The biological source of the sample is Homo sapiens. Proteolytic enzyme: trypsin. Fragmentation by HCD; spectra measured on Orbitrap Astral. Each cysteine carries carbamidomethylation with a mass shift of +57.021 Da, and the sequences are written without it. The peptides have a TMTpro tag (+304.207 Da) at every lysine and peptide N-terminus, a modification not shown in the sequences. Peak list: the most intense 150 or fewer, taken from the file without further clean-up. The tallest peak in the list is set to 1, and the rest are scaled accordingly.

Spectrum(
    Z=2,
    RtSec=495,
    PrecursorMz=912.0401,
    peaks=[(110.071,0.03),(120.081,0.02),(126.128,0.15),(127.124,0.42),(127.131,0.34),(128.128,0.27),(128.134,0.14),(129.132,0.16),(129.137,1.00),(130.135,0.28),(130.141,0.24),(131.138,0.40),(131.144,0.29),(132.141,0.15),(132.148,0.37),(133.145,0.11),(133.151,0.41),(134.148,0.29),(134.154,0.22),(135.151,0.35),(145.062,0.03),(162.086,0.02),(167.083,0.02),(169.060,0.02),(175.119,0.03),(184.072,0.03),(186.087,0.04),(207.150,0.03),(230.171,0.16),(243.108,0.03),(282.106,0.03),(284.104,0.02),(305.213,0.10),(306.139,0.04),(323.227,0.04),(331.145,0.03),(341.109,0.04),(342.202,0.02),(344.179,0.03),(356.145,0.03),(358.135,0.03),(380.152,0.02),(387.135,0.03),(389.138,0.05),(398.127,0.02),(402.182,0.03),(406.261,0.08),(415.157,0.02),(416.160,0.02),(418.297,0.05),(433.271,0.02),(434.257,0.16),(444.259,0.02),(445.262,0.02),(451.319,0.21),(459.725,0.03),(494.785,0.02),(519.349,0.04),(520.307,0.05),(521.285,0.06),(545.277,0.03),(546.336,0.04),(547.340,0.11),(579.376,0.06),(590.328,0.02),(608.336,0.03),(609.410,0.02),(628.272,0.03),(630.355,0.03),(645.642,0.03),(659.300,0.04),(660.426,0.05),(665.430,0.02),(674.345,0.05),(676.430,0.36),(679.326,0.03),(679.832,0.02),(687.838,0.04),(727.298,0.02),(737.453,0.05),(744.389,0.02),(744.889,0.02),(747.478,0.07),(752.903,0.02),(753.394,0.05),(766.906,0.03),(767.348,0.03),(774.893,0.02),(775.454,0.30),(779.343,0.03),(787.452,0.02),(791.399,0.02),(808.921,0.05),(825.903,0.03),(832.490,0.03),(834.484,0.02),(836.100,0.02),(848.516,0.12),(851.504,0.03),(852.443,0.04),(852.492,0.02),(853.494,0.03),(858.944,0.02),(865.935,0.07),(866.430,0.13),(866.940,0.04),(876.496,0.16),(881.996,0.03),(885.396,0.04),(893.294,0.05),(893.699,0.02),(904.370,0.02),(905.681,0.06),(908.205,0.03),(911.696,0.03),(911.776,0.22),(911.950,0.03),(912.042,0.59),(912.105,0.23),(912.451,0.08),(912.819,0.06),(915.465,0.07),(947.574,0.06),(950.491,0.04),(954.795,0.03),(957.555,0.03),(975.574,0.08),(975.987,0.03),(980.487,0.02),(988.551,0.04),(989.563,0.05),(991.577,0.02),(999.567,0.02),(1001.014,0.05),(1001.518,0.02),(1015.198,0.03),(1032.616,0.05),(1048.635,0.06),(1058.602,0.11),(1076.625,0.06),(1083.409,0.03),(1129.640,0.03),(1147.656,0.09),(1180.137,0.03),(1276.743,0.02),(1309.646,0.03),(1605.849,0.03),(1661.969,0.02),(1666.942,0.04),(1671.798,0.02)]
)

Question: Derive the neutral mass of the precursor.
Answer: From (m/z − 1.00728) × 2 we get 1822.066 Da.

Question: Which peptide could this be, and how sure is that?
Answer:
1) ELLDTVTAPQK (99%)

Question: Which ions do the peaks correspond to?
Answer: y1 (451.319), y2 (579.376), y3 (676.430), y4 (747.478), y5 (848.516), y6 (947.574), y7 (1048.635), y9 (1276.743), b1 (434.257), b2 (547.340), b3 (660.426), b4 (775.454), b5 (876.496), b6 (975.574), b7 (1076.625), b8 (1147.656), y9-NH3^2+ (630.355), b6-H2O (957.555), b7-H2O (1058.602), b8-H2O (1129.640), a1 (406.261), a2 (519.349), parent^2+ (912.042), int. LLD (342.202), intact tag (305.213), reporter (126.128), reporter (127.124), reporter (127.131), reporter (128.128), reporter (128.134), reporter (129.132), reporter (129.137), reporter (130.135), reporter (130.141), reporter (131.138), reporter (131.144), reporter (132.141), reporter (132.148), reporter (133.145), reporter (133.151), reporter (134.148), reporter (134.154), reporter (135.151)

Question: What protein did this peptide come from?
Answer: Pigment epithelium-derived factor (SERPINF1, P36955), residues 124 to 134.

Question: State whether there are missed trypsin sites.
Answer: Missed cleavages: none.